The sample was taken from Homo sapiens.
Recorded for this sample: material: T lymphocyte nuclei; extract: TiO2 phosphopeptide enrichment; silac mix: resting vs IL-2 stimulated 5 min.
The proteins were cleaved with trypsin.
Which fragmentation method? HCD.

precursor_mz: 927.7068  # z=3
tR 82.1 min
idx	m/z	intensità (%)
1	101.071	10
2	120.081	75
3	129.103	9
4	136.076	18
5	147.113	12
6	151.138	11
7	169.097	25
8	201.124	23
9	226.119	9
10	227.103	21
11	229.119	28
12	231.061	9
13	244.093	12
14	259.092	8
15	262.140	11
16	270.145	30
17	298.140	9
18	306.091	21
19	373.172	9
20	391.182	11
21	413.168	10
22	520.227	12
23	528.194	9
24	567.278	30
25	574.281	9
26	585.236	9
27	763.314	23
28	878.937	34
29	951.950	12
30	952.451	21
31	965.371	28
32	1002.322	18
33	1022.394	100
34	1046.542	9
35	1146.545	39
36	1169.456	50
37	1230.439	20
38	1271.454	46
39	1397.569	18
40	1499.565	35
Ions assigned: 120.081 is F immonium, 129.103 is y1-H2O, 147.113 is y1, 169.097 is b2, 201.124 is internal DI-CO, 229.119 is internal DI, 231.061 is internal DD, 244.093 is internal NE, 259.092 is internal EE, 262.140 is y2, 270.145 is b3, 298.140 is internal PAE, 373.172 is y3-H2O, 391.182 is y3, 413.168 is internal PAED, 520.227 is y4, 528.194 is internal PAEDD, 567.278 is b6, 585.236 is y10 2+, 763.314 is y6, 965.371 is y8, 1022.394 is y9, 1169.456 is y10, 1271.454 is b12, 1397.569 is y12, 1499.565 is b14
Peptide: PATPAEDDEDDDIDLFGSDNEEEDK (prob. 99%)
Chemical formula: C113H165N27O55 | Monoisotopic mass: 2780.0944 Da | Error: +1.5 ppm | Share of listed intensity explained: 72% | Protein match: Elongation factor 1-delta (EEF1D, P29692) | Organism: Homo sapiens | Order not shown by the fragments: P1-A2, P4-E6, D7-D12, S18-D19, N20-E21